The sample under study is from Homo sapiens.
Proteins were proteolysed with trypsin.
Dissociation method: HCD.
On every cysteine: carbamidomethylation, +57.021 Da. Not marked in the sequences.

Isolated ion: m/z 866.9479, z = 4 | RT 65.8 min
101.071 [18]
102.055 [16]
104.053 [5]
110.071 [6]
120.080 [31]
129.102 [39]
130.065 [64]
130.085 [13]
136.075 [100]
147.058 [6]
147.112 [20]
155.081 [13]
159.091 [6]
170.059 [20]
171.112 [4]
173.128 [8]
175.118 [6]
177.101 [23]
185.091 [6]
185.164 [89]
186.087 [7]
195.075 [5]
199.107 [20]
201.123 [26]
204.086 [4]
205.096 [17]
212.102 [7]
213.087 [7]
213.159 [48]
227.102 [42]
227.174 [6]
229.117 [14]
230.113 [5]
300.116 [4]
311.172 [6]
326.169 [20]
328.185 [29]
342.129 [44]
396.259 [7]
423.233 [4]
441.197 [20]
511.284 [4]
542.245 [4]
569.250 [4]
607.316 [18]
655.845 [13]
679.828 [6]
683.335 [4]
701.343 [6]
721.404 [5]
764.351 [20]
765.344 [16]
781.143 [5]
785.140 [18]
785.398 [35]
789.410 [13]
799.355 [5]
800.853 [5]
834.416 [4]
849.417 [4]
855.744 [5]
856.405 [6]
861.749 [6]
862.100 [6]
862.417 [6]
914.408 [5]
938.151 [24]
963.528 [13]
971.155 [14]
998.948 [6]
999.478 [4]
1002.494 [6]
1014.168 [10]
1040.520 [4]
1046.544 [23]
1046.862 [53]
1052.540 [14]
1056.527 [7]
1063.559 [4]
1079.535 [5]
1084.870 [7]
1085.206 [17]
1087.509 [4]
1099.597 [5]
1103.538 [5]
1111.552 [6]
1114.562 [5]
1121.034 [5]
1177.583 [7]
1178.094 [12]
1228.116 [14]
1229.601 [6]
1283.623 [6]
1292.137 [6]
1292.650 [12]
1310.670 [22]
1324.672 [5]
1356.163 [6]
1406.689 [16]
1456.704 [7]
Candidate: VLDPEVTQQTIELKEECKDFVDKIGQFQK (prob. 0.99)
PTMs: only the fixed ones
Elemental formula: C153H246N38O51S
Mass error: +2.3 ppm
Explained intensity: 48%
Species: Homo sapiens
Residues whose order the peaks leave open: V1-L2, L13-K18, D19-V21, D22-I24, G25-Q28
What each peak is: 147.112: y1, 607.316: y5, 963.528: y8, 1324.672: y11, 1056.527: y17^2+, 1121.034: y18^2+, 1177.583: y19^2+, 785.398: y19^3+, 1228.116: y20^2+, 1292.137: y21^2+, 1356.163: y22^2+, 1406.689: y23^2+, 938.151: y23^3+, 971.155: y24^3+, 1014.168: y25^3+, 1046.544: y26^3+, 785.140: y26^4+, 1084.870: y27^3+, 213.159: b2, 328.185: b3, 1111.552: b10, 129.102: y1-H2O, 130.085: y1-NH3, 862.417: y14-H2O^2+, 1283.623: y21-NH3^2+, 789.410: b14-NH3^2+, 185.164: a2, 326.169: int(LDP), 342.129: int(DPE), 441.197: int(DPEV), 101.071: Imm-Q, 102.055: Imm-E, 120.080: Imm-F, 1085.206: y27^3+ isotope, 1178.094: y19^2+ isotope